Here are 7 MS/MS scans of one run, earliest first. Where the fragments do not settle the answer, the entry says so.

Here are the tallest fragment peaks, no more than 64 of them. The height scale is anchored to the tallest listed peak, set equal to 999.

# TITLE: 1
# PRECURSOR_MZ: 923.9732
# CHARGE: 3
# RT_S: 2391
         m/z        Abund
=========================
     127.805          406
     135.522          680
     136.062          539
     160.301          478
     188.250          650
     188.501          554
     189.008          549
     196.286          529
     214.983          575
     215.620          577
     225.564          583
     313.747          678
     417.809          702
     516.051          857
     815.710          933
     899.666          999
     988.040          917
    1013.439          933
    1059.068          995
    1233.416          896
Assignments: no assignments
Best candidate: unidentified

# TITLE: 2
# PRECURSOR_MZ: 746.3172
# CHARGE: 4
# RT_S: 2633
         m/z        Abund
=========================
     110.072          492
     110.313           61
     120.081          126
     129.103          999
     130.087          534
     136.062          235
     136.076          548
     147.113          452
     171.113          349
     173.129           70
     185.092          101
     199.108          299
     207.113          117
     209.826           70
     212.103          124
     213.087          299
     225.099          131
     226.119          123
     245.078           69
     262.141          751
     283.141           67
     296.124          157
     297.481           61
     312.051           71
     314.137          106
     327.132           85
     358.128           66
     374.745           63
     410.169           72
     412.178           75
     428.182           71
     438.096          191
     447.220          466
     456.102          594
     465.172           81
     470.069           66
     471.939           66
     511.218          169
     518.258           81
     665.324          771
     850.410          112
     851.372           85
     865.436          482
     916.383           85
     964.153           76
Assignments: no assignments
Best candidate: unknown
Some peaks fit a peptide that may have been co-isolated: TPDNTVTVFAGQDK (2+, m/z 746.87): y1 147.113, b2 199.108, y2 262.141, b3 314.137, y4 447.220, y5 518.258, y6 665.324, y8 865.436

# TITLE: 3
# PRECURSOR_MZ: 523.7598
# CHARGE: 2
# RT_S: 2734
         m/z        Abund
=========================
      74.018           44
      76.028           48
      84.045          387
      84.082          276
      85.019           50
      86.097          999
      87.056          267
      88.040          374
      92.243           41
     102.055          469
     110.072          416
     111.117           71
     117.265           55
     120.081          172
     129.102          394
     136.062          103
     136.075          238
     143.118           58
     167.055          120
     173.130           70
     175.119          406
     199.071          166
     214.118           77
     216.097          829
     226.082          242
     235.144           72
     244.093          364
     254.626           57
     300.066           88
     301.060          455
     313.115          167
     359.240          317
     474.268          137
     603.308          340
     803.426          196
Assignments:
- 175.119: y1 +R
- 359.240: y3 +AL
- 474.268: y4 +D
- 603.308: y5 +E
- 803.426: y7 +SL
- 244.093: b2 +NE
- 226.082: b2-H2O
- 313.115: b3-H2O
- 87.056: a1
- 216.097: a2
- 84.045: imm. E-H2O
- 86.097: imm. L/I
- 88.040: imm. D
- 102.055: imm. E
Best candidate: NESLEDALR
ID confidence: 90%
Also possible: none
Formula: C42H71N13O18
Calculated monoisotopic mass: 1045.5040 Da
Mass error: +1.0 ppm
Cleavages seen: 5 of 8

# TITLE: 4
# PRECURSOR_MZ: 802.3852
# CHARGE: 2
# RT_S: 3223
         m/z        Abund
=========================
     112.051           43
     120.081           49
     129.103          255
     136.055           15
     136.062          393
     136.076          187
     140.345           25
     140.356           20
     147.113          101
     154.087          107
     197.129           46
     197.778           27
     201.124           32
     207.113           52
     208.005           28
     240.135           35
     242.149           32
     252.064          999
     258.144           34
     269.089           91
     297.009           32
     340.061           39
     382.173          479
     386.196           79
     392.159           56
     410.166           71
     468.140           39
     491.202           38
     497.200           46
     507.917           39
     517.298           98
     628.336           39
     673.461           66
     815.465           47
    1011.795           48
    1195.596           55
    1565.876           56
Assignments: no assignments
Best candidate: no confident match

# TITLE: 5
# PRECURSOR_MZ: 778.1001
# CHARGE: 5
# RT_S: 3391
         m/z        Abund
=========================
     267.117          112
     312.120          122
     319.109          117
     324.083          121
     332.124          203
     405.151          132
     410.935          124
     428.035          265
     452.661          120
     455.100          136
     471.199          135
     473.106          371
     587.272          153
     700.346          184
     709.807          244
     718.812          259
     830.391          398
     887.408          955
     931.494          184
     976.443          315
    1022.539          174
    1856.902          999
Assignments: no assignments
Best candidate: no confident match

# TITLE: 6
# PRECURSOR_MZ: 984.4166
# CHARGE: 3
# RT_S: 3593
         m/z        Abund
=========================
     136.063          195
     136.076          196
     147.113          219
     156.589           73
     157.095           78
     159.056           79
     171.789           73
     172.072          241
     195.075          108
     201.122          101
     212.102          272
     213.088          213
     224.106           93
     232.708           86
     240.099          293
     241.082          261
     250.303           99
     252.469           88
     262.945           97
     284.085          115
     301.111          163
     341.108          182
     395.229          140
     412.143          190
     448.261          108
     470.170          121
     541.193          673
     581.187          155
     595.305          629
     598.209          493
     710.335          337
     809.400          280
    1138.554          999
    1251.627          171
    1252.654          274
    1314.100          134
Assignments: no assignments
Best candidate: unidentified

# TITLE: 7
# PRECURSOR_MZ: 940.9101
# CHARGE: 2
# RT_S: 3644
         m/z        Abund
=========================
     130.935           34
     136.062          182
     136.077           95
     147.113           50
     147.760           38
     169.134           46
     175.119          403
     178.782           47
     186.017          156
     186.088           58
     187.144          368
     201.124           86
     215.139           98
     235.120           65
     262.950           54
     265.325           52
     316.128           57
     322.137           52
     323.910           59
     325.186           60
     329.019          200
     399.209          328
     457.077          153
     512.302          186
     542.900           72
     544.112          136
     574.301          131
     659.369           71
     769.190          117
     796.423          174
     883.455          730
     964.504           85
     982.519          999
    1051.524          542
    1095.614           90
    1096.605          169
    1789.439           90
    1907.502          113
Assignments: no assignments
Best candidate: no confident match

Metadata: Experimental condition: organism: Bacillus sp. The sample was digested using trypsin.